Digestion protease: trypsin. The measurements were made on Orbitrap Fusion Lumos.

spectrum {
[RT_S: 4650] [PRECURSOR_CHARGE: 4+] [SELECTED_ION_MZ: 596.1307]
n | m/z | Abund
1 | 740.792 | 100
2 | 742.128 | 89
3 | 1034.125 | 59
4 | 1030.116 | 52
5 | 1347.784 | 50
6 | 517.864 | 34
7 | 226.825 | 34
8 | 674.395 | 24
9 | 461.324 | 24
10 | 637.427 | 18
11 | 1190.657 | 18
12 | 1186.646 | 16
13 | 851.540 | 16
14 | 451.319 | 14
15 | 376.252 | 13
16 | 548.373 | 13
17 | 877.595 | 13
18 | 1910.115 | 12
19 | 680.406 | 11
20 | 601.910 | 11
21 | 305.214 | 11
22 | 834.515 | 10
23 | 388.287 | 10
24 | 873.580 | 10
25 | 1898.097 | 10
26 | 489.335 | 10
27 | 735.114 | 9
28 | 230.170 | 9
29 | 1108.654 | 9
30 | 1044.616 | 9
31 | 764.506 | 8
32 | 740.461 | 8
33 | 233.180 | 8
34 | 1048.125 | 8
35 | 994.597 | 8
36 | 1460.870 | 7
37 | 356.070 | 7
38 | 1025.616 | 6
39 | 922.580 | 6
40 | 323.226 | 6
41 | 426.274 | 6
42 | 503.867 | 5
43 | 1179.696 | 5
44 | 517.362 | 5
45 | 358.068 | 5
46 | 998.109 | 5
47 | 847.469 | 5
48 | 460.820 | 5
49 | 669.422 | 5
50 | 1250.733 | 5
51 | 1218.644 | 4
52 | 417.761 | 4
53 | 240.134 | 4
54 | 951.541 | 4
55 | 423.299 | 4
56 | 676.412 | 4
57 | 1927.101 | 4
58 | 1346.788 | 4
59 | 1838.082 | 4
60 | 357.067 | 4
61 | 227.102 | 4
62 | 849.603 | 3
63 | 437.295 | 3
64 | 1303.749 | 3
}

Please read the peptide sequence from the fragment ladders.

A precursor at m/z 596.1307 with charge 4+ means a neutral mass of 2380.494 Da.

y series (read from the C-terminus; start 19.018, water plus a proton):
y? 851.540: +832.522 = a stretch of undetermined residues
y? 922.580: +71.040 = A
y? 1108.654: +186.074 = W
y? 1179.696: +71.042 = A
y? 1250.733: +71.037 = A
y? 1347.784: +97.051 = P
y? 1460.870: +113.086 = L/I
Mass difference, last y ion to MH+: 920.63 = a stretch of undetermined residues

b ions in order from the N-terminus, measured from a proton (1.007):
b1 376.252: +375.245 = A with the terminal +304.21
b2 489.335: +113.083 = L/I

From b 489.335, y 1460.870 and the neutral mass: 432.30 = K(+304.21)

What the steps support is [+304.2071]-ALK[+304.2071]LPAAWA<832.522>; they leave the rest open. I and L are not distinguished.

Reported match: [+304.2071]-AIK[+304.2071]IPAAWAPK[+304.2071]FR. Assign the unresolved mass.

PK[+304.2071]FR weighs 832.524, for the gap of 832.522.
Peptide mass: 2380.493 Da (calculated).

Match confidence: confident
Fragment ions: [(240.134, "int PAA"), (305.214, "cleaved tag"), (376.252, "b1"), (417.761, "y4-NH3++"), (426.274, "y4++"), (461.324, "b3++"), (489.335, "b2"), (517.864, "b4++"), (601.910, "b6++"), (637.427, "b7++"), (669.422, "y12+++"), (674.395, "y9++"), (834.515, "y4-NH3"), (851.540, "y4"), (922.580, "y5"), (1108.654, "y6"), (1179.696, "y7"), (1250.733, "y8"), (1347.784, "y9"), (1460.870, "y10")]